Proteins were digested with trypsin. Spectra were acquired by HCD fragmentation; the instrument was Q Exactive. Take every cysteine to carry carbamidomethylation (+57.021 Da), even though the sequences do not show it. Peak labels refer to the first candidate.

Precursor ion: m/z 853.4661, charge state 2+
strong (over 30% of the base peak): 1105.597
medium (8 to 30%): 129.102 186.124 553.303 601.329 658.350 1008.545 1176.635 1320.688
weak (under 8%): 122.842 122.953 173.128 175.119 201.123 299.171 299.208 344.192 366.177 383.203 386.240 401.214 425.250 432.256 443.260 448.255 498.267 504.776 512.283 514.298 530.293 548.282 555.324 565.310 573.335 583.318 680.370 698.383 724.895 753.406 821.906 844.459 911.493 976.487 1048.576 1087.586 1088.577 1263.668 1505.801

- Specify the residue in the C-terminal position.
  R, arginine.

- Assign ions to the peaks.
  {"173.128": "a2", "175.119": "y1", "186.124": "GK internal", "201.123": "b2", "299.208": "LGK internal", "344.192": "KGSA internal", "386.240": "b4", "425.250": "b5-H2O", "432.256": "y4", "443.260": "b5", "448.255": "PPGPV internal", "504.776": "y10²⁺", "512.283": "b6-H2O", "530.293": "b6", "553.303": "y11²⁺", "573.335": "a7", "583.318": "b7-H2O", "601.329": "b7", "658.350": "y6", "680.370": "b8-H2O", "698.383": "b8", "724.895": "y15²⁺", "753.406": "y16²⁺", "844.459": "p-H2O²⁺", "911.493": "y9", "1008.545": "y10", "1048.576": "b12", "1087.586": "y11-H2O", "1088.577": "y11-NH3", "1105.597": "y11", "1176.635": "y12", "1263.668": "y13", "1320.688": "y14", "1505.801": "y16"}

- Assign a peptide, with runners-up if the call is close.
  {"SLGKGSAPPGPVPEGSIR": 0.99}